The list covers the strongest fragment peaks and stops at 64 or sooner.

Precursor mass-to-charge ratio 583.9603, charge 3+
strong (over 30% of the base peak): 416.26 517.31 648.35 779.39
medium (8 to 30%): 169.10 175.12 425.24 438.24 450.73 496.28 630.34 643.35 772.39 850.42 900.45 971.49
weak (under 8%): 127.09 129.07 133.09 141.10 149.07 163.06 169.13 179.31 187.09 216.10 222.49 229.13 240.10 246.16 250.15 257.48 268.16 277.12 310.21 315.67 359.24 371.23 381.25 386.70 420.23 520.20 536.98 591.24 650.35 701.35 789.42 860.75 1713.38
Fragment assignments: 648.35: y(6), 517.31: y(5), 779.39: y(7), 416.26: y(4), 971.49: b(9), 850.42: y(8), 900.45: b(8), 772.39: b(7), 496.28: b(5), 175.12: y(1), 643.35: b(6), 425.24: internal-PVLD, 169.10: b(2), 630.34: y(6)-H2O, 268.16: b(3), 141.10: a(2), 381.25: b(4), 701.35: internal-PVLDFE, 246.16: y(2), 250.15: b(3)-H2O, 520.20: internal-DFEQ, 315.67: y(6)-H2O++, 359.24: y(3), 310.21: internal-PVL, 229.13: y(2)-NH3, 277.12: internal-FE
Putative peptide: APVLDFEQAMMTGLAR
Probability: 0.99
Close rivals: nothing close
Modified residues: none | Precursor error: +0.1 ppm | Share of listed intensity explained: 84% | Cleavages seen: 14 of 15 | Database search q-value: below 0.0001 | Protein: Threonine synthase (Pden_4315, A1BA35) | Protein positions: 10-25 | Order taken from the database: A1-P2

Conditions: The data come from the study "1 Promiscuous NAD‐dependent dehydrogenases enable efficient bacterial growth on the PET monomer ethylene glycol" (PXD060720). The sample originates from Paracoccus denitrificans SD1. The sample: material: cells. Digestion protease: trypsin. Fragment spectra were generated by HCD and measured on Orbitrap Exploris 480.